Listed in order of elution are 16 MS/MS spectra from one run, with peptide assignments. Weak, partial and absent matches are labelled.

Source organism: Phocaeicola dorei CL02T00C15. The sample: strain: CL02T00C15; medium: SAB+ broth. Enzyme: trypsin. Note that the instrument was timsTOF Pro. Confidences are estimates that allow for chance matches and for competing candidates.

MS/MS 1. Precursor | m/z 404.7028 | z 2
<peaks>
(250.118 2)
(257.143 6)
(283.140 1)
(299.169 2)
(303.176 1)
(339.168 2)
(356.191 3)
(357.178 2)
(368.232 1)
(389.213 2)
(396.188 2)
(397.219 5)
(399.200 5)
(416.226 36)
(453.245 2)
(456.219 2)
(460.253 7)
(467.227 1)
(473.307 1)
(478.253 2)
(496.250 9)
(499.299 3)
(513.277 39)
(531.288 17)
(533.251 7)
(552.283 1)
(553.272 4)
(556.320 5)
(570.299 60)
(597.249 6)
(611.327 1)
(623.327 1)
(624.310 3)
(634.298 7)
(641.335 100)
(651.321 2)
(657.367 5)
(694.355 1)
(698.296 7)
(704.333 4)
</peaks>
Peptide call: NYAAVDR
Confidence in the match: 99%
Close rivals: none
Annotated peaks:
513.277  y5-H2O
531.288  y5
460.253  y4
257.143  y5-H2O++
389.213  y3
339.168  y6-NH3++
396.188  parent-NH3++
250.118  a2
357.178  int. AAVD
694.355  y6

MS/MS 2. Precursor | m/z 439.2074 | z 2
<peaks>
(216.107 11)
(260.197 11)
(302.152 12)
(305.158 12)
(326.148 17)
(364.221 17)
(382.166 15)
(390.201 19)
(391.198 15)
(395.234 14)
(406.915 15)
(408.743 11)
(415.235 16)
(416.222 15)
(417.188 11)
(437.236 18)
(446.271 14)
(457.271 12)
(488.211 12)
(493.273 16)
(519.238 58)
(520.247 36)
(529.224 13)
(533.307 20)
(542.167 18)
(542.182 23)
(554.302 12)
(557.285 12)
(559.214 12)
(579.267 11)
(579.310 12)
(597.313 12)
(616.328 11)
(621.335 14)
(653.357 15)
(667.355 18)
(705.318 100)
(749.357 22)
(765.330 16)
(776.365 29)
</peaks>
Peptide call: TAWEAGDK
Confidence in the match: 99%
Close rivals: none
Annotated peaks:
705.318  y6
519.238  y5
776.365  y7
390.201  y4
488.211  b4

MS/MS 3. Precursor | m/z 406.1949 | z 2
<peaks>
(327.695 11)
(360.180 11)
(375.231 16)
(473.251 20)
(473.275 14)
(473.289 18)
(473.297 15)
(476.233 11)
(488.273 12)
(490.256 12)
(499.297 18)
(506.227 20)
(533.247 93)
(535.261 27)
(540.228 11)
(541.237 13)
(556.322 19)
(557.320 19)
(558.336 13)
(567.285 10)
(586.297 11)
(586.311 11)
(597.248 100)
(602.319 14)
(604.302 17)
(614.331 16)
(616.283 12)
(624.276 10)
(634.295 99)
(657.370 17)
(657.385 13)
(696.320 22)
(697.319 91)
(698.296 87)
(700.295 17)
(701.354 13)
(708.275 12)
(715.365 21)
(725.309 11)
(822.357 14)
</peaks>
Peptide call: LTGMSM(ox)R
Confidence in the match: 60%
Close rivals: LTGM(ox)SMR, 40%
Annotated peaks for the first candidate:
597.248  y5
634.295  y6-CH4SO
533.247  y5-CH4SO
698.296  y6
540.228  y4

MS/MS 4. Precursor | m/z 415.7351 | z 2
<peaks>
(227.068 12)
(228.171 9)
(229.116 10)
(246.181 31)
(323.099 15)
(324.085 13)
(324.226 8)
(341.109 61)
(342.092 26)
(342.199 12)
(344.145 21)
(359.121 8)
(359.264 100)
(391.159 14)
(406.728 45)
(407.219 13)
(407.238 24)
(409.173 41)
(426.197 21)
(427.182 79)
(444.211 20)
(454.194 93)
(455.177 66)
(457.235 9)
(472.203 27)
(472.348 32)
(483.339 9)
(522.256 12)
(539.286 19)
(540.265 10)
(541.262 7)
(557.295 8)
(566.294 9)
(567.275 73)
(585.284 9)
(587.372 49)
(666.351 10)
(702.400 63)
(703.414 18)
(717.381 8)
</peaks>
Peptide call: QDDIIVK
Confidence in the match: 99%
Close rivals: none
Annotated peaks:
359.264  y3
454.194  b4-H2O
567.275  b5-H2O
455.177  b4-NH3
702.400  y6
341.109  b3-H2O
587.372  y5
406.728  parent-H2O++
472.348  y4
246.181  y2
472.203  b4
342.092  b3-NH3
344.145  int. DDI
444.211  a4
407.219  parent-NH3++
227.068  b2-NH3
342.199  int. DII
229.116  int. DI
585.284  b5
228.171  y2-H2O
359.121  b3
557.295  a5

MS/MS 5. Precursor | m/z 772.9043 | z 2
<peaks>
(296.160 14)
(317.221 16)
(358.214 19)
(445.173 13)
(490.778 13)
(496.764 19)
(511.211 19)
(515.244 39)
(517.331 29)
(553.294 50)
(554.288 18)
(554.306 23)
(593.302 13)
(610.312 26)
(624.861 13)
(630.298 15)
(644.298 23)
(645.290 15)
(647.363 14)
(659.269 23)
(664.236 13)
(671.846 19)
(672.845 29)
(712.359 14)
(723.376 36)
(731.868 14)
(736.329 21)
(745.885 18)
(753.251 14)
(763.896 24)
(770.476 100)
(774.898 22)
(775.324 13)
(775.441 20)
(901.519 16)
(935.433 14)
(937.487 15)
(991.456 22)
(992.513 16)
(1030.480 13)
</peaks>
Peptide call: VTAGGEEMPGVTVAVK
Confidence in the match: 90%
Close rivals: none
Annotated peaks:
770.476  y8
515.244  b6
723.376  y15++
672.845  y14++
517.331  y5
763.896  parent-H2O++
644.298  b7
901.519  y9
317.221  y3
775.324  b8

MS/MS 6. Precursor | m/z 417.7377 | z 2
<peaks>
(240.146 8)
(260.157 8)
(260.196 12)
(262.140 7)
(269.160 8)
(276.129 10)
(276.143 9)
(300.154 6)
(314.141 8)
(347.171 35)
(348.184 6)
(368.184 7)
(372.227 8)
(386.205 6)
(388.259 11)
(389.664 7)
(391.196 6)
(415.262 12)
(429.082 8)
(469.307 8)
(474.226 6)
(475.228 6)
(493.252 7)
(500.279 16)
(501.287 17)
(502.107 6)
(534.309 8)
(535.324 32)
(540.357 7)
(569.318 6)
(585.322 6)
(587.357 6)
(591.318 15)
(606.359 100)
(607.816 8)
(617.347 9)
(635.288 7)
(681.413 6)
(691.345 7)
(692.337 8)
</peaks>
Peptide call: DIAFQLK
Confidence in the match: 95%
Close rivals: none
Annotated peaks:
606.359  y5
347.171  int. AFQ
535.324  y4
260.196  y2
300.154  b3

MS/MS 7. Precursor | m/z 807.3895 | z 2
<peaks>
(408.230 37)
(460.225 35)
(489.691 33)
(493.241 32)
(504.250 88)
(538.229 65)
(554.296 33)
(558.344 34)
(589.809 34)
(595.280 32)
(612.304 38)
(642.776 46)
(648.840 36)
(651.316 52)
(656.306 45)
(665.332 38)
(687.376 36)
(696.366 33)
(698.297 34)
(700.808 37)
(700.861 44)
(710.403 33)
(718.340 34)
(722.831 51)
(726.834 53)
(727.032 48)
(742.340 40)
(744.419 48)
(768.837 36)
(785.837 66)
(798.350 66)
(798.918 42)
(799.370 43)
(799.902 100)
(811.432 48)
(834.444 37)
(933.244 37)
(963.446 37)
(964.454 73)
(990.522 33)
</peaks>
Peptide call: FLNEFPNSPYTER
Confidence in the match: 90%
Close rivals: none
Annotated peaks:
504.250  b4
651.316  b5
665.332  y5
963.446  y8

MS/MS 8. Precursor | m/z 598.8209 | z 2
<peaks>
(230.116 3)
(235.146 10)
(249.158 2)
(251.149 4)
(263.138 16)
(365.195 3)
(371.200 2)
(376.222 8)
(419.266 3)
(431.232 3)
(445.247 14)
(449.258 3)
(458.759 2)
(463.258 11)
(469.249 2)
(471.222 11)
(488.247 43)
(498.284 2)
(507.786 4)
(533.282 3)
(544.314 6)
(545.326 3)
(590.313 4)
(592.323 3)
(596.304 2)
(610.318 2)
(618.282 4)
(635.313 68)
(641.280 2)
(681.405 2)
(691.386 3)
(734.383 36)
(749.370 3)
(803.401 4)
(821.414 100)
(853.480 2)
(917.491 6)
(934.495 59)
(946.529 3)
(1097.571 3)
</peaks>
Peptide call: VYLSVFPSER
Confidence in the match: 99%
Close rivals: none
Annotated peaks:
821.414  y7
635.313  y5
934.495  y8
488.247  y4
734.383  y6
263.138  b2
445.247  b4-H2O
471.222  y4-NH3
463.258  b4
235.146  a2
376.222  b3
544.314  b5-H2O
803.401  y7-H2O
618.282  y5-NH3
691.386  b6-H2O
1097.571  y9

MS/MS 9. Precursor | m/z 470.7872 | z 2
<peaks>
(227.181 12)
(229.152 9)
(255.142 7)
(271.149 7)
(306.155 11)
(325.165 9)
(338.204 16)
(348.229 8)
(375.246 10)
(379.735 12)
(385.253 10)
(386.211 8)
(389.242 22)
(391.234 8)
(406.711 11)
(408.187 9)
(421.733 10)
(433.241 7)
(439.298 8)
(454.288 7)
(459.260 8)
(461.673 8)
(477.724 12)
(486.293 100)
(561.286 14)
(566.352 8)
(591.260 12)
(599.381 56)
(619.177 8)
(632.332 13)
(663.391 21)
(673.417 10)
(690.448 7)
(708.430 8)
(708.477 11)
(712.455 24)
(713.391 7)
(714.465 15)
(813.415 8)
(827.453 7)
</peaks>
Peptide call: DLIIPIEK
Confidence in the match: 98%
Close rivals: none
Annotated peaks:
486.293  y4
599.381  y5
712.455  y6
389.242  y3

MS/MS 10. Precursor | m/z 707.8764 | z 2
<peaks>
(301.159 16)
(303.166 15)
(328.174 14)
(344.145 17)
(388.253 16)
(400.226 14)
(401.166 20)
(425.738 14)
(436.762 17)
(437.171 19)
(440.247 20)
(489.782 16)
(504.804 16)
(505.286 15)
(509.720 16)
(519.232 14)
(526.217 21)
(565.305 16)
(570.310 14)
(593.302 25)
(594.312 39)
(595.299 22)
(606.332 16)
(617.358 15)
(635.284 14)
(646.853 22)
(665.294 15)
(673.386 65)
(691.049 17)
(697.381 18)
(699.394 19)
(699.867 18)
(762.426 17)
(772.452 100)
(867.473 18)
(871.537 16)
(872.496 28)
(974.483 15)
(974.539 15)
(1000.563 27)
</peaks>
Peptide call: ELGDEVVDGLIQK
Confidence in the match: 90%
Close rivals: none
Annotated peaks:
772.452  y7
673.386  y6
1000.563  y9
526.217  b5-H2O
401.166  int. GDEV
344.145  int. DEV
388.253  y3

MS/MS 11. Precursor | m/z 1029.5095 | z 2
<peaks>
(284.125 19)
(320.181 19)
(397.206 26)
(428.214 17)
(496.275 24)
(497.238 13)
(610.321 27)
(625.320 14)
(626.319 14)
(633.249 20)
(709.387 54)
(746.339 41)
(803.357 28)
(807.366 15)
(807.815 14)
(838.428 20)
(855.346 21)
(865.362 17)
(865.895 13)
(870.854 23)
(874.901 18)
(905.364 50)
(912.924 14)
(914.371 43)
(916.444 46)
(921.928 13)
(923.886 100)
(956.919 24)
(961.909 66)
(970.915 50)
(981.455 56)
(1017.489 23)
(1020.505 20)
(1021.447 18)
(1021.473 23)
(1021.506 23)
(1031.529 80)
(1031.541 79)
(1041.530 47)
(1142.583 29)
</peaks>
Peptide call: AIMDSDLGITPENNGEIIR
Confidence in the match: 90%
Close rivals: none
Annotated peaks:
1041.530  y9
916.444  b9
746.339  b7
1142.583  y10
803.357  b8
1017.489  b10
633.249  b6
1020.505  parent-H2O++

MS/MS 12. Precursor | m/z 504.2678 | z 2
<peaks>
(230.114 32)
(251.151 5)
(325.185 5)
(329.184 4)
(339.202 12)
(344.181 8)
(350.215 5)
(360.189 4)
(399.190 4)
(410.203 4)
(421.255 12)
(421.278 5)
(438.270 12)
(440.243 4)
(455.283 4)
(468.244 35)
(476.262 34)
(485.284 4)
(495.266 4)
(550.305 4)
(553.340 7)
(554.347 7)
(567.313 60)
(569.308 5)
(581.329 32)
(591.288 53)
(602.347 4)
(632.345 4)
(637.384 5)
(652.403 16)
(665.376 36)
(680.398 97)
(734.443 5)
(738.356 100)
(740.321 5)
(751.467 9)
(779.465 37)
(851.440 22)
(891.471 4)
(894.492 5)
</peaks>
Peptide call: GVIFDGFPR
Confidence in the match: 99%
Close rivals: none
Annotated peaks:
738.356  y6
591.288  y5
476.262  y4
851.440  y7
495.266  parent-H2O++

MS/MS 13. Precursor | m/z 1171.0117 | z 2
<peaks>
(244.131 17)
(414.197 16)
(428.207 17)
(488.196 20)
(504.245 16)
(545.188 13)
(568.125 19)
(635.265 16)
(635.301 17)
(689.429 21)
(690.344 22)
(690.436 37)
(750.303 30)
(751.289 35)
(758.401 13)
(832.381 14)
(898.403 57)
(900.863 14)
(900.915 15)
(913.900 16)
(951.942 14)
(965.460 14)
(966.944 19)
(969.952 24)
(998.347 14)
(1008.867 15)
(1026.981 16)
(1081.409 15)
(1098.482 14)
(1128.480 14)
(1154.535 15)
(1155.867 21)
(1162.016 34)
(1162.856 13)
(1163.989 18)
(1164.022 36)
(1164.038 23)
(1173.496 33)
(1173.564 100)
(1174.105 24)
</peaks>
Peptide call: AGTEEFDPDYYYSIEAQTGGK
Confidence in the match: 60%
Close rivals: another sequence or form, 40%
Annotated peaks:
1162.016  parent-H2O++
750.303  b7
690.344  y7
488.196  b5
244.131  y3-NH3
635.265  b6
1098.482  y19-NH3++

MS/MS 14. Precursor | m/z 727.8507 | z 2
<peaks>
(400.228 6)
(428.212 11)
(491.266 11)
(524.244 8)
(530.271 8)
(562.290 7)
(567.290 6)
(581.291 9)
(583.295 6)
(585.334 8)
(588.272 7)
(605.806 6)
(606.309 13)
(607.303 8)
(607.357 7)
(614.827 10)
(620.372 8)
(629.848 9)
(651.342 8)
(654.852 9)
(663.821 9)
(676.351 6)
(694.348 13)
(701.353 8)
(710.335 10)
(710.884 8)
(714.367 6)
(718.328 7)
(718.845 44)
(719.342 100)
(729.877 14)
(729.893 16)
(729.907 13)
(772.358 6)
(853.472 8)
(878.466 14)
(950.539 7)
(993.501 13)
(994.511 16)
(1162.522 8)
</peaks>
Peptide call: QDAFDAIRDEFK
Confidence in the match: 90%
Close rivals: none
Annotated peaks:
719.342  parent-NH3++
718.845  parent-H2O++
878.466  y7
606.309  y10++
993.501  y8
694.348  y5
663.821  y11++
676.351  y5-H2O

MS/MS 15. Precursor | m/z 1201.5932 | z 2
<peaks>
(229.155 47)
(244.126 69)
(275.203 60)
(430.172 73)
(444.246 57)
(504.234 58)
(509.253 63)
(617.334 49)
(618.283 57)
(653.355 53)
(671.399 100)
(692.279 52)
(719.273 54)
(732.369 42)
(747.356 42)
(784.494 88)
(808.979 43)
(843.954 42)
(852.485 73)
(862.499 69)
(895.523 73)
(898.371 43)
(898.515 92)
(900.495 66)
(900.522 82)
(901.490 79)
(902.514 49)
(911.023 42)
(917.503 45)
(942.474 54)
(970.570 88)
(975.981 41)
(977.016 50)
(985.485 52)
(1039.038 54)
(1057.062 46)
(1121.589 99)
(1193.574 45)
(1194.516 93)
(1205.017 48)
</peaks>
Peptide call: NEWMGTSWDVQVANLPEAVKK
Confidence in the match: 90%
Close rivals: none
Annotated peaks:
671.399  y6
898.515  y8
784.494  y7
430.172  b3
275.203  y2
719.273  b6

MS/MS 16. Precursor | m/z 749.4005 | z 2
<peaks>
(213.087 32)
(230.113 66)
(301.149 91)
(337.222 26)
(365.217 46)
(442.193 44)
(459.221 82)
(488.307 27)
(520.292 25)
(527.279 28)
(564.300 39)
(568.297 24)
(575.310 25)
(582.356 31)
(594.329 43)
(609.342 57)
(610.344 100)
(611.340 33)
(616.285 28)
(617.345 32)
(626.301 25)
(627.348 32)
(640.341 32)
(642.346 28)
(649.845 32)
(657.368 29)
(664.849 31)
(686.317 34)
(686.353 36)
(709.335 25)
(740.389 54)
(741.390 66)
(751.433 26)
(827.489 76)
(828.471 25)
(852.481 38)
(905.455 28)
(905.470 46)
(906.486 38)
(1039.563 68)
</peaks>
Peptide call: SLGNSPDPLELIDK
Confidence in the match: 90%
Close rivals: none
Annotated peaks:
459.221  b5
827.489  y7
1039.563  y9
740.389  parent-H2O++
442.193  b5-NH3
617.345  y5
640.341  y12-H2O++
488.307  y4
520.292  y9++